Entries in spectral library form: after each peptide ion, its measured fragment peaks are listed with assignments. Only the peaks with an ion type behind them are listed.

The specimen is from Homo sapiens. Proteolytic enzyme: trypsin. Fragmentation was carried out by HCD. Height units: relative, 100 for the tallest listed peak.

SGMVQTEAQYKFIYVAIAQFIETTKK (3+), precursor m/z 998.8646
120.081 15 imm. F
129.103 29 y1-H2O
136.076 28 imm. Y
147.114 7 y1
276.102 74 b3
347.175 28 a4
375.171 36 b4
477.303 30 y4
503.227 10 b5
533.306 8 y9²⁺
589.845 9 y10²⁺
604.282 8 b6
606.349 13 y5
625.370 8 y11²⁺
685.821 12 b12²⁺
715.303 8 b7-H2O
719.430 25 y6
823.902 11 b14²⁺
866.498 44 y7
908.956 10 b16²⁺
932.412 13 b9
977.539 26 y8-NH3
994.552 47 y8
1065.599 100 y9
1131.630 22 y19²⁺
1178.675 46 y10
1246.687 27 y21²⁺
1249.730 72 y11
1348.789 29 y12
1370.648 11 b12
1371.645 11 b12 isotope
1511.832 30 y13
Reliability: high

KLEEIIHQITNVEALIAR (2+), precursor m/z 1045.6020
110.072 4 imm. H
175.119 20 y1
242.186 5 b2
243.134 4 int LE
246.156 12 y2
259.093 4 int EE
353.219 4 b3-H2O
359.240 11 y3
371.229 8 b3
372.177 12 int LEE
379.209 3 int IHQ
472.277 3 a4
472.325 6 y4
482.261 6 b4-H2O
485.261 10 int LEEI
500.272 14 b4
543.362 23 y5
585.361 20 a5
595.345 9 b5-H2O
613.355 45 b5
672.404 14 y6
682.887 10 y12²⁺
698.446 16 a6
708.429 5 b6-H2O
726.440 56 b6
739.430 3 y13²⁺
739.932 3 y13²⁺ isotope
771.472 8 y7
795.972 4 y14²⁺
809.946 6 b14²⁺
835.504 13 a7
845.488 3 b7-H2O
851.483 3 y15-H2O²⁺
860.494 9 y15²⁺
863.500 49 b7
866.491 5 b15²⁺
885.516 13 y8
916.509 3 y16-NH3²⁺
925.013 15 y16²⁺
981.555 15 y17²⁺
986.563 48 y9
991.559 33 b8
1036.599 17 precursor-H2O²⁺
1037.092 51 precursor-NH3²⁺
1099.648 52 y10
1104.642 24 b9
1187.678 3 b10-H2O
1205.692 5 b10
1209.695 3 y11-H2O
1210.682 6 y11-NH3
1227.707 62 y11
1319.740 3 b11
1364.767 100 y12
1418.808 6 b12
1477.852 40 y13
1547.857 5 b13
1590.936 8 y14
1618.889 3 b14
1731.967 3 b15
1916.080 3 b17
Reliability: high

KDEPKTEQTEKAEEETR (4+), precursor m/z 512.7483
101.071 13 imm. Q
101.107 7 a1
102.055 37 imm. E
158.092 5 y1-NH3
173.092 20 int AE-CO
175.118 17 y1
201.087 16 int AE
203.102 14 int TE-CO
213.086 10 int TE-H2O
217.081 28 int DE-CO
226.118 9 b2-H2O
226.154 52 int PK
227.102 24 b2-NH3
231.097 19 int TE
240.134 16 int EK-H2O
244.128 9 b2
245.076 21 int DE
258.144 8 int EK
276.166 81 y2
288.148 13 y7³⁺
341.181 7 b6-H2O²⁺
341.673 9 b6-NH3²⁺
342.129 6 int DEP
355.161 9 b3-H2O
356.145 30 b3-NH3
367.668 7 y6²⁺
373.171 22 b3
405.209 33 y3
431.716 23 y7²⁺
470.224 14 b4
496.238 6 y8²⁺
508.245 9 precursor-H2O⁴⁺
508.493 100 precursor-NH3⁴⁺
508.743 94 precursor-NH3⁴⁺ isotope
516.239 5 y4-H2O
520.254 5 b9-H2O²⁺
534.251 70 y4
546.761 32 y9²⁺
559.275 75 y14³⁺
581.292 7 b5-NH3
584.777 6 b10-H2O²⁺
585.271 7 b10-NH3²⁺
593.781 16 b10²⁺
598.318 17 b5
601.785 19 y10-H2O²⁺
610.790 25 y10²⁺
640.631 72 y16³⁺
645.279 23 y5-H2O
657.830 5 b11²⁺
663.293 56 y5
666.304 18 y11-H2O²⁺
675.311 25 y11²⁺
716.829 10 y12-H2O²⁺
725.835 47 y12²⁺
734.330 68 y6
789.882 17 y13²⁺
829.900 5 y14-NH3²⁺
838.408 23 y14²⁺
862.425 21 y7
991.469 9 y8
1092.507 5 y9
Reliability: high

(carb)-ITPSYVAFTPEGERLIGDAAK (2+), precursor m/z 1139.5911
129.101 23 a1
130.085 5 y1-NH3
136.074 10 imm. Y
147.111 10 y1
157.096 29 b1
185.092 19 int PS
199.108 7 int TP
218.150 8 y2
240.134 6 b2-H2O
258.144 23 b2
263.139 5 int YV
268.129 7 int TPS-H2O
286.139 7 int TPS
289.187 18 y3
302.148 6 int AFT-H2O
320.160 19 int AFT
330.144 42 int PSY-H2O
334.175 5 int YVA
337.186 6 b3-H2O
348.155 50 int PSY
404.212 4 y4
419.228 25 int VAFT
421.208 10 int SYVA
424.218 18 b4-H2O
442.228 9 b4
447.223 45 int PSYV
449.201 10 int TPSY
461.234 13 y5
518.260 33 int PSYVA
587.280 19 b5-H2O
605.293 4 b5
628.336 5 y12²⁺
665.327 9 int PSYVAF
678.856 6 y13²⁺
704.360 8 b6
752.393 4 y14²⁺
775.401 5 b7
787.910 9 y15²⁺
837.442 5 y16²⁺
843.503 9 y8
918.979 6 y17²⁺
919.477 8 y17²⁺ isotope
1002.015 4 y19-H2O²⁺
1011.018 29 y19²⁺
1029.567 16 y10
1061.542 9 y20²⁺
1158.610 3 y11
1237.659 5 y12-H2O
1238.641 8 y12-NH3
1255.661 100 y12
1338.703 4 y13-H2O
1339.683 5 y13-NH3
1356.708 57 y13
1485.764 6 y14-H2O
1503.777 62 y14
1556.805 6 y15-H2O
1574.814 95 y15
1673.883 39 y16
1836.947 9 y17
1923.977 10 y18
1989.972 5 b18
Reliability: high